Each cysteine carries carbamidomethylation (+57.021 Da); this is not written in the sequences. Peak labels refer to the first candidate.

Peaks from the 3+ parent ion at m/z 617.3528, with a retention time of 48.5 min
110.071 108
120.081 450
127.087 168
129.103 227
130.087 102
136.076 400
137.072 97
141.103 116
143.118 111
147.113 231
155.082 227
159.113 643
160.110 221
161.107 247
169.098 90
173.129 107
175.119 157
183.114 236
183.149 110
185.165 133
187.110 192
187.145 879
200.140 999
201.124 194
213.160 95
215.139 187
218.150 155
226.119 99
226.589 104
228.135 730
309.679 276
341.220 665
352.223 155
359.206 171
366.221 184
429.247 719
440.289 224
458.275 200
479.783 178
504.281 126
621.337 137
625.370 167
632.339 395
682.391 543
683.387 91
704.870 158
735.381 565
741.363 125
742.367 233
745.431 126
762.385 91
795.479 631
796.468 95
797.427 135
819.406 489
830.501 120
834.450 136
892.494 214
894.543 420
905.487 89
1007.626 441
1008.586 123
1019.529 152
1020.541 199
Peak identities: y1 (175.119) | y4 (504.281) | y6 (632.339) | y7 (745.431) | y8 (892.494) | y9 (1020.541) | b5^2 (309.679) | b6^2 (366.221) | b7 (830.501) | b8^2 (479.783) | b2-NH3^2 (127.087) | immonium H (110.071) | immonium F (120.081)
Best hit: LRHPNIVQFLGAVTER
Assignment confidence: firm, 99%
Other contenders: none
Formula: C83H136N26O22; Calculated mass: 1849.0323 Da; Precursor mass error: +2.3 ppm; Intensity explained: 16%; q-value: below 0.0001; Measured neutral mass: 1849.037 Da; Order taken from the database: L1-N5, G11-A12, V13-E15
Apparently also in the isolation window: NILVIGPVPGQK/2 at m/z 617.88, with y1 (147.113) | b2 (228.135) | b3 (341.220) | y4 (429.247) | b4 (440.289) | y6 (625.370) | y7 (682.391) | y8 (795.479) | y9 (894.543) | y10 (1007.626)

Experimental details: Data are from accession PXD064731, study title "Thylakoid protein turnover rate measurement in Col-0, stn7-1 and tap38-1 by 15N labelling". Sample from Arabidopsis thaliana. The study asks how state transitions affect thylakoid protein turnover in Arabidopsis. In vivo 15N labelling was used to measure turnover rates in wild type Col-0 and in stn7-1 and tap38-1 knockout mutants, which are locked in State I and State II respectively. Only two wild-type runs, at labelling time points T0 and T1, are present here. Recorded for this sample: strain: Col-0; genotype: wild type; treatment: 15N metabolic labelling. Protein digestion was performed with trypsin. Setup: Orbitrap Exploris 240, HCD.